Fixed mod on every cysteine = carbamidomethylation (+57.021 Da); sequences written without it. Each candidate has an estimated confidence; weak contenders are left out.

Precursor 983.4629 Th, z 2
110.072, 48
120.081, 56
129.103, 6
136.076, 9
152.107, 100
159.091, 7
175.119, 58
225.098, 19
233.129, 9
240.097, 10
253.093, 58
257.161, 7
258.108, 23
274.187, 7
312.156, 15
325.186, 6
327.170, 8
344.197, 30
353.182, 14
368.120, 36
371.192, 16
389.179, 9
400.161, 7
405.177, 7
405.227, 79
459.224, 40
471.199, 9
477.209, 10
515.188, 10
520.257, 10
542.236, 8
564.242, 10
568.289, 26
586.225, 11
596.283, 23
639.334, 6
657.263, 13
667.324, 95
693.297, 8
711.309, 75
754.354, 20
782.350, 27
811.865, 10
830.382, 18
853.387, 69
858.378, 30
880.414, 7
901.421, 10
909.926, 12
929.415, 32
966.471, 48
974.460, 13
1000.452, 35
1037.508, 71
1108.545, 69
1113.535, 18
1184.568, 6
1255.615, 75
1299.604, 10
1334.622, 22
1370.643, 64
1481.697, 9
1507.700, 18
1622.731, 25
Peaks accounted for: y1 = 175.119, y2 = 274.187, y3 = 405.227, y4 = 520.257, y5 = 667.324, y6 = 782.350, y7 = 853.387, y8 = 966.471, y9 = 1037.508, y10 = 1108.545, y11 = 1255.615, y12 = 1370.643, y13 = 1507.700, y13(2+) = 754.354, y14 = 1622.731, y14(2+) = 811.865, y15(2+) = 909.926, b2 = 344.197, b3 = 459.224, b4 = 596.283, b5 = 711.309, b6 = 858.378, b7 = 929.415, b8 = 1000.452, b9 = 1113.535, b10 = 1184.568, b11 = 1299.604, y2-NH3 = 257.161, y15-NH3(2+) = 901.421, b2-NH3 = 327.170, b5-H2O = 693.297, a4 = 568.289, a6 = 830.382, parent-H2O(2+) = 974.460, int DH-CO = 225.098, int DH = 253.093, int K[Crotonyl]D = 312.156, int DHD = 368.120, int AIAD = 371.192, int HDF = 400.161, int DFAA = 405.177, int HDFA = 471.199, int DHDF = 515.188, int K[Crotonyl]DHD = 564.242, immonium H = 110.072, immonium F = 120.081
Candidate: FK[Crotonyl]DHDFAAIADFDMVR
P(correct): 99%
Modifications: crotonylation on K2; Monoisotopic mass: 1964.9091 Da; Mass error: +1.1 ppm; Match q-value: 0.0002; Source protein: Purine nucleoside phosphorylase DeoD-type (deoD, P0ABP9); Position in protein: 121-136; Protein's organism: Escherichia coli; Order not shown by the fragments: none

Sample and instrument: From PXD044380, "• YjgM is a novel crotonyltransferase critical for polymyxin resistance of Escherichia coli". The sample is from Escherichia coli. The study asks whether lysine crotonylation occurs in Escherichia coli and how the crotonyltransferase YjgM affects polymyxin resistance through crotonylation of PmrA. Crotonylated peptides were enriched from whole-cell protein digests and analysed by LC-MS/MS. Only one wild-type run is deposited here. The sample was digested using trypsin. Mass spectrometer Q Exactive, fragmentation HCD.